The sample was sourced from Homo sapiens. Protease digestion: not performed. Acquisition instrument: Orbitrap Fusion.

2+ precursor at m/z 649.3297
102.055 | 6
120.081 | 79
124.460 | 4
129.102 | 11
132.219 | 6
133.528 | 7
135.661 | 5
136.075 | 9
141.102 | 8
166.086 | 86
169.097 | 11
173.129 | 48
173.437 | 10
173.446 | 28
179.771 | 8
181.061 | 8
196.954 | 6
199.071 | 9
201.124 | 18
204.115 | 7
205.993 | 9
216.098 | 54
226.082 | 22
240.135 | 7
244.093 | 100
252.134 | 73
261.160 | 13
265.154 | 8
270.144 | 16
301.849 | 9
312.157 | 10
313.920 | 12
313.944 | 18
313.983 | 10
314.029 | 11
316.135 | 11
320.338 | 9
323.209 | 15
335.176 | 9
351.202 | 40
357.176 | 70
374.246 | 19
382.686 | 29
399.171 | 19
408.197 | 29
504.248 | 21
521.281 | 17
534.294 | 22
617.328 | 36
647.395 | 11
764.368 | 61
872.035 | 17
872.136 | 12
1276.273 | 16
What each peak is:
Imm-E	102.055
Imm-F	120.081
internal PA-28	141.102
y1	166.086
internal PA	169.097
internal TV-28	173.129
internal TV	201.124
a2	216.098
b2-18	226.082
b2	244.093
internal PAT-18	252.134
internal IF	261.160
y2	265.154
internal PAT	270.144
internal M(ox)PA	316.135
b3	357.176
internal IFL	374.246
internal FLM(ox)	408.197
b4	504.248
internal IFLM(ox)	521.281
y5	534.294
b5	617.328
b6	764.368
Match: NEIFLM(ox)PATVF 0.99
Molecular formula: C61H92N12O17S | Calculated monoisotopic mass: 1296.6424 Da | Backbone bonds with an ion: 7 of 10 | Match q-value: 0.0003 | Observed mass: 1296.645 Da | Order taken from the database: N1-E2, P7-T9